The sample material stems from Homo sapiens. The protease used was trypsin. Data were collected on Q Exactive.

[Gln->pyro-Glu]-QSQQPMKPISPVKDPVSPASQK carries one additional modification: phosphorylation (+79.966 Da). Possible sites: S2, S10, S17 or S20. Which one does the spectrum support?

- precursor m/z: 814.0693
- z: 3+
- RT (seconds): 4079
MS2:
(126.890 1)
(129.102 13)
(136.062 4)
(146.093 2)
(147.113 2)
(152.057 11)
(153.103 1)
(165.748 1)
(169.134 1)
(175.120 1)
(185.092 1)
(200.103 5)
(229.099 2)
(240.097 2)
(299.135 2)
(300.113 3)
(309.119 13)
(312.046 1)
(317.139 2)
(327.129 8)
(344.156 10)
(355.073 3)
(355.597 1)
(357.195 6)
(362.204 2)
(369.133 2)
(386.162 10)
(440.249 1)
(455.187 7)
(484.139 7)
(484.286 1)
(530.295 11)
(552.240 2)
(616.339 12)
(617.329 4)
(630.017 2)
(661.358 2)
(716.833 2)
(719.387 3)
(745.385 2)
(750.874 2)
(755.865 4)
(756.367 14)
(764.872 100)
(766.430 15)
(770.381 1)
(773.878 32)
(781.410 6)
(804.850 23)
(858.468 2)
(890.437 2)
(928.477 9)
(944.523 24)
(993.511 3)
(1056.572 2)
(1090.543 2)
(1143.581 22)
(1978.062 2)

The modification is assigned to S10: [Gln->pyro-Glu]-QSQQPMKPIS[Phospho]PVKDPVSPASQK. Localization to S10 is in line with y6+ at 617.329, y9+ at 928.477 and y10+ at 1056.572; localization to S17 is not. Ion(s) b3+ at 327.129, b4+ at 455.187 and y18++ at 993.511: match for S10, no match for S2. Compatible with y5+ at 530.295, y6+ at 617.329 and y9+ at 928.477: S10. Not compatible: S20.

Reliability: 0.99
Marked peaks: 147.113 (y1+), 362.204 (y3+), 530.295 (y5+), 617.329 (y6+), 928.477 (y9+), 1056.572 (y10+), 993.511 (y18++), 327.129 (b3+), 455.187 (b4+), 552.240 (b5+), 129.102 (y1-H2O+), 661.358 (y13-H3PO4++), 766.430 (y15-H3PO4++), 944.523 (y18-H3PO4++), 309.119 (b3-H2O+), 1090.543 (b10-H3PO4+), 299.135 (a3+), 781.410 (precursor-H3PO4+++), 344.156 (int SQQ), 357.195 (int PMK), 440.249 (int PVKD)